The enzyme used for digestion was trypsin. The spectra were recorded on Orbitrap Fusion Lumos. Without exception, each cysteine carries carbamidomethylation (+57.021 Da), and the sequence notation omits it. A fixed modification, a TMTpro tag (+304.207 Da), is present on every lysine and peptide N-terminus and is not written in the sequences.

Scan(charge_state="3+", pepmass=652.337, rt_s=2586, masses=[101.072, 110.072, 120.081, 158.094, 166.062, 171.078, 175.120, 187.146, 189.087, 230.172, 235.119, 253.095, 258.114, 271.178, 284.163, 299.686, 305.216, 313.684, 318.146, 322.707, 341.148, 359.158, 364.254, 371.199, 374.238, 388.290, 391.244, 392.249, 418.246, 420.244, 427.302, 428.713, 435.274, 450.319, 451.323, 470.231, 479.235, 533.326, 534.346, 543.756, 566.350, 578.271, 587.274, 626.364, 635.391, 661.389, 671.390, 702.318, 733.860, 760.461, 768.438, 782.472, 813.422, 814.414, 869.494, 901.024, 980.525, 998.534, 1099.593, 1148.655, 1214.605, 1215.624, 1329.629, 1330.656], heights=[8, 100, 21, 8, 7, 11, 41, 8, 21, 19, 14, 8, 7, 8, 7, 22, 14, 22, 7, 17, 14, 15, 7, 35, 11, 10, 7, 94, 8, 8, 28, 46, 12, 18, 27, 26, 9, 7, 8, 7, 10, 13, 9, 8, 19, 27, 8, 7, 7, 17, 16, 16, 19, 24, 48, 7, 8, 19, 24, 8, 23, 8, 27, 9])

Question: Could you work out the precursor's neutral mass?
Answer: M = (m/z − 1.00728) × 3 = 1953.989 Da.

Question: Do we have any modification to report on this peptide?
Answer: No, none.

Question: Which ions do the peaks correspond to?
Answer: 175.120 = y1 +R, 435.274 = y3 +FL, 534.346 = y4 +V, 635.391 = y5 +T, 782.472 = y6 +F, 869.494 = y7 +S, 998.534 = y8 +E, 1099.593 = y9 +T, 1214.605 = y10 +D, 1329.629 = y11 +D, 733.860 = y12^2 +H, 392.249 = b1 +S, 626.364 = b3 +PH, 313.684 = b3^2, 371.199 = b4^2 +D, 428.713 = b5^2 +D, 479.235 = b6^2 +T, 543.756 = b7^2 +E, 587.274 = b8^2 +S, 158.094 = y1-NH3, 271.178 = y2-NH3, 418.246 = y3-NH3, 980.525 = y8-H2O, 470.231 = b6-H2O^2, 578.271 = b8-H2O^2, 702.318 = b10-H2O^2, 364.254 = a1, 235.119 = internal PH, 253.095 = internal HD, 110.072 = imm H, 120.081 = imm F, 305.216 = cleaved tag

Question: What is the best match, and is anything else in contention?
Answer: SPHDDTESFTVFLR
Conf.: 99%
Apparently also in the isolation window: DIQVIVNVPPTVQAR/3 at m/z 651.72, with 533.326 = b2, 661.389 = b3, 671.390 = y6, 760.461 = b4, 768.438 = y7